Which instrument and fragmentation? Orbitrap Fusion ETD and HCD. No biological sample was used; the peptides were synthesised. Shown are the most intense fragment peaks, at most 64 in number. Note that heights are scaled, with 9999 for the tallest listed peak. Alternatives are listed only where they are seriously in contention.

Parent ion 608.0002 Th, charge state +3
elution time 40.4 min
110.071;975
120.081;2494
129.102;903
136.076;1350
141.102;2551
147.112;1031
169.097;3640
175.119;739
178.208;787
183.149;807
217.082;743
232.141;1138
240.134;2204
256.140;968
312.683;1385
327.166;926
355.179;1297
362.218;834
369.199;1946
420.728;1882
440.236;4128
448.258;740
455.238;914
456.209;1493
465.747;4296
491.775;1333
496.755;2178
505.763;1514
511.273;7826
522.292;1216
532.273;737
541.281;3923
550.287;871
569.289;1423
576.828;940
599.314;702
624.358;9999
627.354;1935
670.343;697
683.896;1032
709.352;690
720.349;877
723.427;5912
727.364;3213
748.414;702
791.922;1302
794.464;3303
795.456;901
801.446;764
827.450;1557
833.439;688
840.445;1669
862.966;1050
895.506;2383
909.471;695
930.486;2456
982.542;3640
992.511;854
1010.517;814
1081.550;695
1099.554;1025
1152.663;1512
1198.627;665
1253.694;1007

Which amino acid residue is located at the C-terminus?
That is arginine (R).

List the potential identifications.
PAASEITGLSTAVLAAHGR (firm)

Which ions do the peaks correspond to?
ion	m/z
immonium H	110.071
a2+	141.102
b2+	169.097
y1+	175.119
internal SE	217.082
y2+	232.141
b3+	240.134
y5++	256.140
y6++	312.683
b4+	327.166
y7++	362.218
y3+	369.199
y4+	440.236
y9++	448.258
b5+	456.209
y10++	491.775
y5+	511.273
b6+	569.289
y12++	576.828
y6+	624.358
y13++	627.354
b7+	670.343
y14++	683.896
b8-H2O+	709.352
y7+	723.427
b8+	727.364
y15++	748.414
y8+	794.464
y8+ 13C	795.456
y17++	827.450
b9+	840.445
y18++	862.966
y9+	895.506
b10-H2O+	909.471
y10+	982.542
b11-H2O+	1010.517
b12-H2O+	1081.550
b12+	1099.554
b13+	1198.627
y13+	1253.694

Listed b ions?
b2, b3, b4, b5, b6, b7, b8, b9, b12 and b13.

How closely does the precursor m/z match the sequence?
Expected m/z 607.9988; deviation +2.4 ppm.